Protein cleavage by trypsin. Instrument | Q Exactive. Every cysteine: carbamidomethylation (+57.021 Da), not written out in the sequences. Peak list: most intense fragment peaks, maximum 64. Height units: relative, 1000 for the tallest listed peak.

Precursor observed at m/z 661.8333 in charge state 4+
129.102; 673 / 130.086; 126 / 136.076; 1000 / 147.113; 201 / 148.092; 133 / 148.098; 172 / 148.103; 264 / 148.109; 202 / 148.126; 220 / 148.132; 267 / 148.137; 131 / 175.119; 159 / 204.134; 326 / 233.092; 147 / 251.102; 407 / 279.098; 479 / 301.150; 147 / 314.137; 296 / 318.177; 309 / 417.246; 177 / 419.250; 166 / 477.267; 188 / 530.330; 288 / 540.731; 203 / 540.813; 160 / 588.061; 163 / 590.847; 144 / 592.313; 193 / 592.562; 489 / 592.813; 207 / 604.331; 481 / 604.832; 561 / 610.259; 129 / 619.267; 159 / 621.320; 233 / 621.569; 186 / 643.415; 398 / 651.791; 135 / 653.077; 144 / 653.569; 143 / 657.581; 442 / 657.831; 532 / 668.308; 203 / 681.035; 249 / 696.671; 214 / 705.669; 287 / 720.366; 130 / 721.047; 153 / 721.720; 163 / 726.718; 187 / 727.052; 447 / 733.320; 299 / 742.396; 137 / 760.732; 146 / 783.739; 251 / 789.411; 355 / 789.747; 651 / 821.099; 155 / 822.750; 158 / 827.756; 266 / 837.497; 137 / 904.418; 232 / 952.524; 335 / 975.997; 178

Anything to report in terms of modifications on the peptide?
The answer is no.

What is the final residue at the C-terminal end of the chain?
Lysine, symbol K.

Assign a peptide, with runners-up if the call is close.
* YDSTHGRFDGTVEVKDGHLIVNGK (confidence 99%)

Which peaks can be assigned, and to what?
136.08 immonium Y
129.10 y1-H2O
789.75 y22+++ 13C
657.83 prec-NH3++++ 13C
592.56 y22++++ 13C
279.10 b2
727.05 y20+++ 13C
657.58 prec-NH3++++
251.10 a2
643.42 y6
789.41 y22+++
952.52 y9
204.13 y2
318.18 y3
733.32 b13++
530.33 y5
705.67 b19+++
827.76 y23+++
681.04 y19+++
904.42 b16++
592.81 y22++++ 13C2
147.11 y1
592.31 y22++++
726.72 y20+++
417.25 y4
419.25 y8++
540.81 y10++
619.27 b11++
301.15 y3-NH3
837.50 y8
610.26 b11-H2O++
130.09 y1-NH3